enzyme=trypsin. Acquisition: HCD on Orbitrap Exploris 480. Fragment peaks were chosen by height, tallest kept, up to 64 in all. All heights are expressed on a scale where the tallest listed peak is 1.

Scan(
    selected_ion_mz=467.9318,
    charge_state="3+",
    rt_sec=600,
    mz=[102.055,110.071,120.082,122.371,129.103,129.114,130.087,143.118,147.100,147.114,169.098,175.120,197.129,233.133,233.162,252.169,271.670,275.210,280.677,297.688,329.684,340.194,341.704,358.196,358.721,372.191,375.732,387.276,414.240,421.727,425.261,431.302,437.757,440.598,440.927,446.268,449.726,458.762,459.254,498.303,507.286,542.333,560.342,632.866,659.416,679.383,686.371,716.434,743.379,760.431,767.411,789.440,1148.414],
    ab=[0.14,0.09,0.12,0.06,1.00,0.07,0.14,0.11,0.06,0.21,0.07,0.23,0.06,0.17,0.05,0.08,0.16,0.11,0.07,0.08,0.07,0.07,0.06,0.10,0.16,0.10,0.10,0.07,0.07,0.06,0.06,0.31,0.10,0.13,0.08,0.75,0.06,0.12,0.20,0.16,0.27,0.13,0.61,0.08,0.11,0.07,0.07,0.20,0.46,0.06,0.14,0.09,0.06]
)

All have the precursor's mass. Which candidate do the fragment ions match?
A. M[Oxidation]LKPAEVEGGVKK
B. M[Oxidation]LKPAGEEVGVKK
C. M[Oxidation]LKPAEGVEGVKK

C. The counts of b and y ions that match are 7 for A, 8 for B and 13 for C.

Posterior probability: 99%
Matched peaks: 147.114 y1 +K, 275.210 y2 +K, 431.302 y4 +GV, 560.342 y5 +E, 280.677 y5++, 659.416 y6 +V, 716.434 y7 +G, 358.721 y7++, 458.762 y9++ +AE, 507.286 y10++ +P, 686.371 b6, 743.379 b7 +G, 372.191 b7++, 421.727 b8++ +V, 129.103 y1-H2O, 130.087 y1-NH3, 542.333 y5-H2O, 271.670 y5-H2O++, 414.240 y8-H2O++, 197.129 b2-CH4SO, 679.383 b7-CH4SO, 233.133 a2, 169.098 int(PA), 102.055 imm(E)